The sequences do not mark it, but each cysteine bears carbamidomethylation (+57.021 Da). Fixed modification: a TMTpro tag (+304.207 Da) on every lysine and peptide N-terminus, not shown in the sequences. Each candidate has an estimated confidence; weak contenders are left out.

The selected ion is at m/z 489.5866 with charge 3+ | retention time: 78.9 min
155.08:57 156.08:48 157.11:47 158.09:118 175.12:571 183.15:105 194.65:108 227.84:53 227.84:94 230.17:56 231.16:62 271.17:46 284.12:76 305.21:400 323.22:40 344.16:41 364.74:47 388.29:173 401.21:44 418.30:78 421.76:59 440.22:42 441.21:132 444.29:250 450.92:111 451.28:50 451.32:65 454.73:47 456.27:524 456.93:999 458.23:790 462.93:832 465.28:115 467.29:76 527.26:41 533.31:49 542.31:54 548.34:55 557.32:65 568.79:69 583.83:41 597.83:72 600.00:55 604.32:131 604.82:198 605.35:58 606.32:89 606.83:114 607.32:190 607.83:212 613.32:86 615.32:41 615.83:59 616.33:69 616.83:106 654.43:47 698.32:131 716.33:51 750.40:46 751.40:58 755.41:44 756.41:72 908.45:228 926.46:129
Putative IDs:
1. RPLGNS(ph)PGER | 99%
Calculated mass: 1465.7363 Da
Mass error: +1.1 ppm
Share of listed intensity explained: 51%
Protein match: Zinc finger protein 3 (ZNF3, P17036)
Organism: Homo sapiens
Neutral mass: 1465.738 Da
Fragment matches: y1 = 175.12 | y4 = 458.23 | b1^2 = 231.16 | b4^2 = 364.74 | b5^2 = 421.76 | y1-18 = 157.11 | y1-17 = 158.09 | y3-17 = 344.16 | y4-18 = 440.22 | y4-17 = 441.21 | y5-98 = 527.26 | y7-98 = 698.32 | y9-98 = 908.45 | y9-98^2 = 454.73 | b2-17^2 = 271.17 | b3-17 = 654.43 | b6-98^2 = 456.27 | b8-98^2 = 533.31 | b9-98^2 = 597.83 | precursor-98^3 = 456.93 | internal PG = 155.08 | internal PGE = 284.12 | whole tag = 305.21

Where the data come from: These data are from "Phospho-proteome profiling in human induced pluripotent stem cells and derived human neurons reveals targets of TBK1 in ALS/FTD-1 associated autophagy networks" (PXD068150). The sample is from Homo sapiens. The sample was digested using trypsin. Fragmentation = HCD.